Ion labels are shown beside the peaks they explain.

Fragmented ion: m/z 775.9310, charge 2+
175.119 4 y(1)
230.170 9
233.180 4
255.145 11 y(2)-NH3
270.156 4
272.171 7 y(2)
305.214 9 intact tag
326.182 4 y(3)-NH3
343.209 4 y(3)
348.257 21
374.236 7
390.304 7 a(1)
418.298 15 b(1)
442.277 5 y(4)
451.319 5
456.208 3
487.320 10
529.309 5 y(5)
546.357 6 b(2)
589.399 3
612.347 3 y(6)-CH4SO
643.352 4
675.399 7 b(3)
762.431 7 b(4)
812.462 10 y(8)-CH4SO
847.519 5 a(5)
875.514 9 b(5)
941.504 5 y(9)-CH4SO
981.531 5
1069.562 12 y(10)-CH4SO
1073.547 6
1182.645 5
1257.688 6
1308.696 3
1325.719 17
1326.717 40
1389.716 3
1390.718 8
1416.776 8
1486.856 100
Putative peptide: (tmtpro)-LQESLM(ox)SVAPR
Conf.: confident, 99%
Mods: a TMTpro tag on the N-terminus and oxidation on M6
Calculated monoisotopic mass: 1549.8459 Da
Share of listed intensity explained: 33%
Bonds covered: 10 of 10
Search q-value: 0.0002
Organism: Mus musculus
Neutral mass: 1549.847 Da
Stretches of unproven order: none

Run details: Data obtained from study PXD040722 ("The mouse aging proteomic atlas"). Sample source (organism): Mus musculus. Sample conditions: strain: C57BL/6J; genotype: wild type; mixed in run: ages 6, 15, 24 and 30 months. Enzymatic digestion was performed using trypsin. Tandem mass spectra were obtained on Orbitrap Fusion Lumos.